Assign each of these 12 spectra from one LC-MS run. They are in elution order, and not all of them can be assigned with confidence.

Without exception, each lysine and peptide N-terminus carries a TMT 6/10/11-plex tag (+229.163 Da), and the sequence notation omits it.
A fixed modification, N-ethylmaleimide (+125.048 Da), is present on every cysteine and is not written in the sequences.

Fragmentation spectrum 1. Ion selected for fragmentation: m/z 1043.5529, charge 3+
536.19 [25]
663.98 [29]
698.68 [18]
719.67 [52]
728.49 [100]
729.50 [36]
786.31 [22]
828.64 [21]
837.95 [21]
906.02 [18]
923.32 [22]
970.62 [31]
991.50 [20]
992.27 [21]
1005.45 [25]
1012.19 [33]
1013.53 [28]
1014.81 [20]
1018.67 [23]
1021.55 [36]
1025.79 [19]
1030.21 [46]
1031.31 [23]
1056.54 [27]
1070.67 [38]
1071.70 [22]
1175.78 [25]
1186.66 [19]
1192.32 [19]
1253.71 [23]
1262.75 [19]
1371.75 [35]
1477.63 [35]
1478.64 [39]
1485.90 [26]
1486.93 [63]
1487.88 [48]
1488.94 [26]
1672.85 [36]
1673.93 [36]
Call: KQLIEPVQYDEQGMAFSTSEGRR isolated at M+1 (prob. 75%); else KQLIEPVQ[Deamidated]YDEQGMAFSTSEGRR (prob. 5%)
Either deamidation, or the instrument picked a heavier isotope.
Interpreted peaks, taking the likeliest candidate:
- y13++, 728.49
- b5+, 1070.67
- b10+ 13C, 1673.93
- b10+, 1672.85
- b22++, 1477.63
- y12++, 663.98
- b5++, 536.19
- b18-H2O++, 1253.71
- b5+ 13C, 1071.70
- y14++, 786.31
- b3+, 828.64

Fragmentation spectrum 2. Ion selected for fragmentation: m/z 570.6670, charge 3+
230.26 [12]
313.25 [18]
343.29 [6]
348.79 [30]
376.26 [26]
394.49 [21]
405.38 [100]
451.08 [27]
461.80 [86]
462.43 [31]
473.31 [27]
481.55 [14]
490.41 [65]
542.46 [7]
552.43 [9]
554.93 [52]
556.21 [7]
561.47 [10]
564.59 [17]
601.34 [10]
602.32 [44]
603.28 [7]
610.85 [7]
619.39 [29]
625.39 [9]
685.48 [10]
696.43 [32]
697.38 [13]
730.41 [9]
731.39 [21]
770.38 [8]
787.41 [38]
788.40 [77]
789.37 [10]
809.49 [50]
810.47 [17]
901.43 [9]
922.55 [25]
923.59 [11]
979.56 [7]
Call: unidentified

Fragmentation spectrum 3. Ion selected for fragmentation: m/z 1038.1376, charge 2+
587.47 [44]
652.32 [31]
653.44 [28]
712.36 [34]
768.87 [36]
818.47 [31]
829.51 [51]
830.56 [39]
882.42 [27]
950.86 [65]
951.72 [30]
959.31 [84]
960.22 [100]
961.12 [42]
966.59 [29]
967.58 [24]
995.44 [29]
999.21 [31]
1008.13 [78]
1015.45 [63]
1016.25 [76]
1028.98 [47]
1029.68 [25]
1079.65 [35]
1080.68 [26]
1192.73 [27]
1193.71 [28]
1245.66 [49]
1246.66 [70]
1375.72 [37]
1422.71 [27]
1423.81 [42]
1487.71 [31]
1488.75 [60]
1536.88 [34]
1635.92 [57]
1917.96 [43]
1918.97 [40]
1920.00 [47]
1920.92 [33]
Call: KLEHLITELVHQR isolated at M+1 (prob. 99%)
Calculated monoisotopic mass: 2073.2464 Da
Interpreted peaks:
- b3+, 829.51
- y10+, 1245.66
- prec-H2O++, 1028.98
- b1+, 587.47
- b5+, 1079.65
- y12+, 1487.71
- y5+, 652.32
- b4+, 966.59
- y8+, 995.44
- b8+, 1422.71
- b6+, 1192.73
- y7+, 882.42
- b5+ 13C, 1080.68

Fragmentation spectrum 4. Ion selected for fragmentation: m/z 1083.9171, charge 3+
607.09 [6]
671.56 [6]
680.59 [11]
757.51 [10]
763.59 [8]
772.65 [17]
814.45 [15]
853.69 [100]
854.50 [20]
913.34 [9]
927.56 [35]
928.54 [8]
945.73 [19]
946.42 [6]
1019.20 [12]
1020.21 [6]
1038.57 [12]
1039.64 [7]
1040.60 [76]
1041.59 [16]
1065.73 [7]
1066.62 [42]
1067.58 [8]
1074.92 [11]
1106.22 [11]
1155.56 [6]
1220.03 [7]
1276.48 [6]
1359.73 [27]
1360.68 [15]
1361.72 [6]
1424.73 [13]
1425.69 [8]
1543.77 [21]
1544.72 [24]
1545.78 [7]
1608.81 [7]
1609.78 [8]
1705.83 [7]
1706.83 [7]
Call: LRPQSVQSSFPSPPSPSSDVQLTTLAHR isolated at M+1 (prob. 90%)
Calculated monoisotopic mass: 3247.7152 Da
Interpreted peaks:
- y16++, 853.69
- b10+, 1359.73
- b12+ 13C, 1544.72
- b12+, 1543.77
- y18++, 945.73
- b12++, 772.65
- b10+ 13C, 1360.68
- y13+, 1424.73
- y9+ or b7+, 1038.57
- y19++, 1019.20
- b10++, 680.59
- y21++ or b19++, 1106.22
- b15++, 913.34
- y13+ 13C, 1425.69
- y15+ 13C, 1609.78
- y16+, 1705.83
- y16+ 13C, 1706.83
- y15+, 1608.81
- b22++, 1276.48
- b9++, 607.09
- b20++, 1155.56

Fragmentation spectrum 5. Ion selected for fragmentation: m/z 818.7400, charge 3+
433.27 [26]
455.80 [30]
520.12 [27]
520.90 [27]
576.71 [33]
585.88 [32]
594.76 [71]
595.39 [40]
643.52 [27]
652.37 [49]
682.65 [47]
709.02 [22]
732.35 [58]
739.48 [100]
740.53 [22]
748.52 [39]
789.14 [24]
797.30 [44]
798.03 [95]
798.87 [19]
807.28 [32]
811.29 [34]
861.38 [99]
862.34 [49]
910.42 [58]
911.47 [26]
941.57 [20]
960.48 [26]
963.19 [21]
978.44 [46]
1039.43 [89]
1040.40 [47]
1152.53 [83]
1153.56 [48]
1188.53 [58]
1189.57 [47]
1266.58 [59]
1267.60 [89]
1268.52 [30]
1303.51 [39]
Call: YDATMVEINPMVEDSD[Dehydrated]GK (prob. 50%); else YDATMVEINPMVED[Dehydrated]SDGK (prob. 25%); else YDATMVEINPMVEDS[Dehydrated]DGK (prob. 15%)
Localization is not certain.
Interpreted peaks, taking the likeliest candidate:
- y6+, 861.38
- b7+, 1039.43
- b8+, 1152.53
- y9++, 594.76
- b9+, 1266.58
- y9+, 1188.53
- b6+, 910.42
- y5+, 732.35
- y6+ 13C, 862.34
- b8+ 13C, 1153.56
- b7+ 13C, 1040.40
- y9+ 13C, 1189.57
- b10++, 682.65
- b12++, 797.30
- b5+, 811.29
- b6++, 455.80
- b7++, 520.12
- b6+ 13C, 911.47
- y2+, 433.27
- y7+, 960.48
- b15++, 963.19

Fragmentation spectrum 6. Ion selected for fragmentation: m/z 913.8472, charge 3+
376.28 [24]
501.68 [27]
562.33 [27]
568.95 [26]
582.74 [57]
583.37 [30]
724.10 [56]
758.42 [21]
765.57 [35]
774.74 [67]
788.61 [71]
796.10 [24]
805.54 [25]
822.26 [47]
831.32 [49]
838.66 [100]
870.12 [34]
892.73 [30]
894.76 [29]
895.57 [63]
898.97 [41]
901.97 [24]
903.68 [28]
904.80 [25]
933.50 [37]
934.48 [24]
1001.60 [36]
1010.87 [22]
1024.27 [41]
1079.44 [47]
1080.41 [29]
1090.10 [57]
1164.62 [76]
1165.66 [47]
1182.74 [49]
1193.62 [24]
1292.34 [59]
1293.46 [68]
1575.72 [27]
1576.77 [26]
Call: FAKPVYPGQTLQT[Formyl]EMWK (prob. 90%)
Calculated monoisotopic mass: 2738.5074 Da; Precursor mass error: +4.5 ppm
Interpreted peaks:
- b6+, 1164.62
- y11++ or y16+++, 788.61
- y8+, 1293.46
- b10++, 774.74
- b6++, 582.74
- b9++, 724.10
- b11++, 831.32
- b16++, 1182.74
- y4+, 822.26
- b6+ 13C, 1165.66
- y6+, 1079.44
- b14++, 1024.27
- b5+, 1001.60
- b10-H2O++, 765.57
- y12++, 870.12
- b12++, 894.76
- y6+ 13C, 1080.41
- y11+, 1575.72
- b5++, 501.68
- y2+, 562.33
- y11+ 13C, 1576.77
- b3+, 805.54
- y1+, 376.28

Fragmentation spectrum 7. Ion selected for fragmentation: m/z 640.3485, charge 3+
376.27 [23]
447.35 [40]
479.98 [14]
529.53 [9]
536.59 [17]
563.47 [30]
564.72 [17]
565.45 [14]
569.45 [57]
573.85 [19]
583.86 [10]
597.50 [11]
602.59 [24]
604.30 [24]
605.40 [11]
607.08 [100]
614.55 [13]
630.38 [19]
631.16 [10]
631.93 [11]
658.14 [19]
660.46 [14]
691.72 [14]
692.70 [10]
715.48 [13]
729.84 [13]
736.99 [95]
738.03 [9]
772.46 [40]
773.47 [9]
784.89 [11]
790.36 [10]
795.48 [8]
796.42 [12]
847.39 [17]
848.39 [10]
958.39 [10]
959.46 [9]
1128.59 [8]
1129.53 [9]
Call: TTTVYYIGWCK isolated at M+1 (prob. 90%)
Calculated monoisotopic mass: 1917.0112 Da
Interpreted peaks:
- y2+, 604.30
- y1+, 376.27
- b9++, 658.14
- b7++, 536.59
- y4+, 847.39
- b8++, 564.72
- b6++, 479.98
- y2+ 13C, 605.40
- b6+, 958.39
- y3+, 790.36
- y4+ 13C, 848.39
- b5+, 795.48
- b8+, 1128.59

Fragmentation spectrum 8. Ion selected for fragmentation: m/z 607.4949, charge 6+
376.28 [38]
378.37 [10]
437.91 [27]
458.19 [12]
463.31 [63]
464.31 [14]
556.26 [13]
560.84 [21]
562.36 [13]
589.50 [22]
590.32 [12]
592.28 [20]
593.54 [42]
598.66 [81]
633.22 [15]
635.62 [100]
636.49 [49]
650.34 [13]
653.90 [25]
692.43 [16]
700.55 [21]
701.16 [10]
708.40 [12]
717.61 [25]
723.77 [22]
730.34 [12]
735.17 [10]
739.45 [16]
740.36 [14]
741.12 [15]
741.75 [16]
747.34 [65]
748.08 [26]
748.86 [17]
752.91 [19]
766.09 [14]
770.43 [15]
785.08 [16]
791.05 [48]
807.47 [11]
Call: EVESVTPEHCIFASNTSALPINQIAAVSK isolated at M+1 (prob. 85%)
Calculated monoisotopic mass: 3637.9067 Da
Interpreted peaks:
- y10++, 635.62
- y2+, 463.31
- y1+, 376.28
- y4+, 633.22
- y2+ 13C, 464.31
- y3+, 562.36
- b2+, 458.19

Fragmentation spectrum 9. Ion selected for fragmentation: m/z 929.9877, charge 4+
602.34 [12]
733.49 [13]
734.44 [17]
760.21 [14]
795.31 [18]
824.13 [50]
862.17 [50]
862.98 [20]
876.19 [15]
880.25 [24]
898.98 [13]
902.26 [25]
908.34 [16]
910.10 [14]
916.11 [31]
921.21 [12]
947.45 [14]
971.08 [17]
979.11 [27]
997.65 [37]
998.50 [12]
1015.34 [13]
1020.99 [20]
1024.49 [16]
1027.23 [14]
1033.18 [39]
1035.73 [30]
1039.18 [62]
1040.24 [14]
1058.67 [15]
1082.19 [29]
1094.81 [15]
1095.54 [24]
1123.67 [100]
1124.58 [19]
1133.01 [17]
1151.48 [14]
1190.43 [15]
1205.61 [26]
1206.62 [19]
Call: VNEFLQVEGYSNIYAIGDCADTKEPK isolated at M+1 (prob. 55%)
Interpreted peaks:
- b13++, 862.17
- y10++, 824.13
- y13++, 997.65
- y12++, 916.11
- b16++, 1035.73
- b15++, 979.11
- y3+, 602.34

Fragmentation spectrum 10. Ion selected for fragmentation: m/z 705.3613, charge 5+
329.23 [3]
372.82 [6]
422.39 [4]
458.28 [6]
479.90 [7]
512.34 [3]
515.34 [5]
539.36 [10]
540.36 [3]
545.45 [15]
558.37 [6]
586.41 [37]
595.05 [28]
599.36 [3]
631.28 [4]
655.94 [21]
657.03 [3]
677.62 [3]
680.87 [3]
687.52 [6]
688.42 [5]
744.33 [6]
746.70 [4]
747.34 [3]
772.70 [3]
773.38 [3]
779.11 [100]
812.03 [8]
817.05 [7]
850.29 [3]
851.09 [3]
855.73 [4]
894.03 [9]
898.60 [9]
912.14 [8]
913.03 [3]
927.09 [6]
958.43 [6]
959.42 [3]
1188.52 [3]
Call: SGDAAIVDMVPGKPMCVESFSDYPPLGR isolated at M+1 (prob. 90%)
Calculated monoisotopic mass: 3520.7446 Da
Interpreted peaks:
- y18+++, 779.11
- b10++, 595.05
- b9++, 545.45
- y5+, 539.36
- y21+++, 894.03
- y15++, 912.14
- y19+++, 812.03
- b8+, 958.43
- b6+, 744.33
- b5+, 631.28
- b8+ 13C, 959.42
- y5+ 13C, 540.36
- b10+, 1188.52

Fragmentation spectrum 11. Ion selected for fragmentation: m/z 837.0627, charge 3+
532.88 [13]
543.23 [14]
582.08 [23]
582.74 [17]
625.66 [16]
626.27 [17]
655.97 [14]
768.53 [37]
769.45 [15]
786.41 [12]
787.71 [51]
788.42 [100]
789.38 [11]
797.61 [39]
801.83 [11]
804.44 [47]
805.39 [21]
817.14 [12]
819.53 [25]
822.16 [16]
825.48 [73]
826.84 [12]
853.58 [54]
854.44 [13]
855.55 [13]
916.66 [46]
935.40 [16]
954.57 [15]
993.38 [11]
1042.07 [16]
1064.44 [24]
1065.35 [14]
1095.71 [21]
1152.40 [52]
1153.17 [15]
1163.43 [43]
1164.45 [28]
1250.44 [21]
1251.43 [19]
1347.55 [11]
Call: S[Formyl]TGCDFAVSPNLMPMQQIST (prob. 25%); else ST[Formyl]GCDFAVSPNLMPMQQIST (prob. 15%)
Localization is not certain.
Interpreted peaks, taking the likeliest candidate:
- b13++, 853.58
- b18++, 1152.40
- b12++, 787.71
- y7+, 804.44
- b8+, 1163.43
- b8+ 13C, 1164.45
- b7+, 1064.44
- b9+, 1250.44
- b17++, 1095.71
- y7+ 13C, 805.39
- b9+ 13C, 1251.43
- y8+, 935.40
- b7+ 13C, 1065.35
- b7++, 532.88
- y7-H2O+, 786.41
- b6+, 993.38
- b10+, 1347.55

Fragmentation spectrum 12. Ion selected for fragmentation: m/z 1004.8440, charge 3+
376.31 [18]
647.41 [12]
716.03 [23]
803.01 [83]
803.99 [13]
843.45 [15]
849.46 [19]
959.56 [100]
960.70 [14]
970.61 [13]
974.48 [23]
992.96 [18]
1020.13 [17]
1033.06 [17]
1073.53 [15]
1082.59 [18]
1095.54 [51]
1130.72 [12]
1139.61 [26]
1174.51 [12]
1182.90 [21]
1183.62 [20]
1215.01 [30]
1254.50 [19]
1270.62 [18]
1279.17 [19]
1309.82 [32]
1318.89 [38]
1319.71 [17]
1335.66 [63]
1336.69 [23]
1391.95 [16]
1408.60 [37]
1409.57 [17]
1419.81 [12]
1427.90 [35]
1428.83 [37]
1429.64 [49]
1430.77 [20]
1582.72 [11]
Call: ILQSSSEVGYDAMLGDFVNMVEK, carrying a sodium ion in place of a proton (+21.982 Da) at an undetermined site (prob. 40%)
Interpreted peaks:
- b16++, 959.56
- y12++, 803.01
- y22++, 1335.66
- y7+, 1095.54
- b22++, 1318.89
- b11+, 1408.60
- y20++, 1215.01
- b19++, 1139.61
- b7+, 974.48
- y5+, 849.46
- b21++, 1254.50
- y21++, 1279.17
- y1+, 376.31
- b18++, 1082.59
- b17++, 1033.06
- b11+ 13C, 1409.57
- y16++, 1020.13
- b8+, 1073.53
- y15++, 970.61
- b10++, 647.41
- b9+ or b19-H2O++, 1130.72

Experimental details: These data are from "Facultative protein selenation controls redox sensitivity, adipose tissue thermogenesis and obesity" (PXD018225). The sample material stems from Mus musculus. Protease: trypsin. For these measurements the instrument was LTQ Orbitrap Velos and fragmentation was done by CID. Fragment m/z values are accurate only to about 0.5.